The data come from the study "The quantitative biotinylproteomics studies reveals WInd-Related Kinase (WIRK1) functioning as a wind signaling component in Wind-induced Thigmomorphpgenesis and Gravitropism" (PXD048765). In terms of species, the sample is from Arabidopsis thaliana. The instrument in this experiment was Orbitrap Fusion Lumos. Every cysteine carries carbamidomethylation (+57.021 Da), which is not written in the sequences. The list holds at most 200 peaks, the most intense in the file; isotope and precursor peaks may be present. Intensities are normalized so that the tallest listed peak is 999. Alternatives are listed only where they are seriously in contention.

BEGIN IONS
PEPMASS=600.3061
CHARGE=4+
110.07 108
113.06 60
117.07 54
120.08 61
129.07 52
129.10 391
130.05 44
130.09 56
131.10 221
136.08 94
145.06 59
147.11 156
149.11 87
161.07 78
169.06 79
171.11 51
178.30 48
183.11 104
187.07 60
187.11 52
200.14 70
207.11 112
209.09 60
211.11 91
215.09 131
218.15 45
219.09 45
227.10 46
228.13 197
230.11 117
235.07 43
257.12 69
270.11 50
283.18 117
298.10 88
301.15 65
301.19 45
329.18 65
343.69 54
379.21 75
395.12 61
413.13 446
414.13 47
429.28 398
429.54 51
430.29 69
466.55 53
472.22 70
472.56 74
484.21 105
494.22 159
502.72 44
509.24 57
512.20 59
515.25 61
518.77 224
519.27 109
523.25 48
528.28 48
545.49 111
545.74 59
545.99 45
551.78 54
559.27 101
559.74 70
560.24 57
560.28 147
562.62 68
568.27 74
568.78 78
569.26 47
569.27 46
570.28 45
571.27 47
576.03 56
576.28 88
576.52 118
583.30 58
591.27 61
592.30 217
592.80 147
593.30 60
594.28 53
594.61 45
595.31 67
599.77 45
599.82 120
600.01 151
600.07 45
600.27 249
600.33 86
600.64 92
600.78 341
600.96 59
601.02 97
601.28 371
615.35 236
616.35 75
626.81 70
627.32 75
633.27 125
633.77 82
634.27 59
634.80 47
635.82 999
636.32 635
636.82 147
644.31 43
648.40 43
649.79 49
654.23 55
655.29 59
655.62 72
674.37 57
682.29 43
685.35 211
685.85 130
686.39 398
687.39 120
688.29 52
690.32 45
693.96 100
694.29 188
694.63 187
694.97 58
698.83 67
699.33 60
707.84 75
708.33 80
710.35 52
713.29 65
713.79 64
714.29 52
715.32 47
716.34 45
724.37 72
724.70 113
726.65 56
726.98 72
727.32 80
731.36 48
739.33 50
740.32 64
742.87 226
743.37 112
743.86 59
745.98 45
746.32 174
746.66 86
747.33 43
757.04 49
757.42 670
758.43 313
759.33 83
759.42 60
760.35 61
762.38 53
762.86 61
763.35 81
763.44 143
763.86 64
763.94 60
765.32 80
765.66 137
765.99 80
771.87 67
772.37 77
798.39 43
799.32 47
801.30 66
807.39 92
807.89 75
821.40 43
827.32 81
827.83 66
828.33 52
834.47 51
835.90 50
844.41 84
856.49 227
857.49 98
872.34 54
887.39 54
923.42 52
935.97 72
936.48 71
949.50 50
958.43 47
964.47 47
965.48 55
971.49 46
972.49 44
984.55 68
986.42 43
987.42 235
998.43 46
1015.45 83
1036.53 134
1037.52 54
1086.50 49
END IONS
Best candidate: no confident match
Measured neutral mass: 2397.195 Da